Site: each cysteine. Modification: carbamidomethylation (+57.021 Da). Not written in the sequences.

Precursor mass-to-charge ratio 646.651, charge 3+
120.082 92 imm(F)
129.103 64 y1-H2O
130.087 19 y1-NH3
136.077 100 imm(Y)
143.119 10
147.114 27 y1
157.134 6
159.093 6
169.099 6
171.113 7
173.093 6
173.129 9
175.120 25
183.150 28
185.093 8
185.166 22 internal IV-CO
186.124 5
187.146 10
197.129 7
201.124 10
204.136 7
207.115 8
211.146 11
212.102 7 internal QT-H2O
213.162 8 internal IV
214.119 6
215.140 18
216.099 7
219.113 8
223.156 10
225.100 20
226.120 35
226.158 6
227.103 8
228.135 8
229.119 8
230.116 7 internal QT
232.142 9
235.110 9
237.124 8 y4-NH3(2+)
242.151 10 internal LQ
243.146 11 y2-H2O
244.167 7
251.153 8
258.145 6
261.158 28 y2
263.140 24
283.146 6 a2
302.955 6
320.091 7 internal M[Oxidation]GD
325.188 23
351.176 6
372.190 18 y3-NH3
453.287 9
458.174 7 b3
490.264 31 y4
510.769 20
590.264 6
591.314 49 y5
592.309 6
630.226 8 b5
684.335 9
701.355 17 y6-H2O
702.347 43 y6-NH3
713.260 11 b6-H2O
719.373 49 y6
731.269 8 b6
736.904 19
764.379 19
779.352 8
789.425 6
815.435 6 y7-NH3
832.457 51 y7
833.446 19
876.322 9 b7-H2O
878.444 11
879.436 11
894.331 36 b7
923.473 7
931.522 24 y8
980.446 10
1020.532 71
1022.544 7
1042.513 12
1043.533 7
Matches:
1. FYM[Oxidation]GDTYIVLQTTQNK [high, 99%]
Mods: oxidation on M3 | Molecular formula: C87H132N20O28S | Theoretical neutral mass: 1936.9241 Da | Measured neutral mass: 1936.931 Da | Stretches of unproven order: F1-M3, G4-D5, T13-Q14

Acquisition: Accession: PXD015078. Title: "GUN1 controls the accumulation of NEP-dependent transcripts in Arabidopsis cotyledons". Organism(s): Arabidopsis thaliana. The sample: strain: Col-0; genotype: wild type; material: seedlings (cotyledons); treatment: none (no lincomycin); time: 6 days after sowing; extract: soluble protein fraction. The protease here was trypsin. Instrument of acquisition: Q Exactive.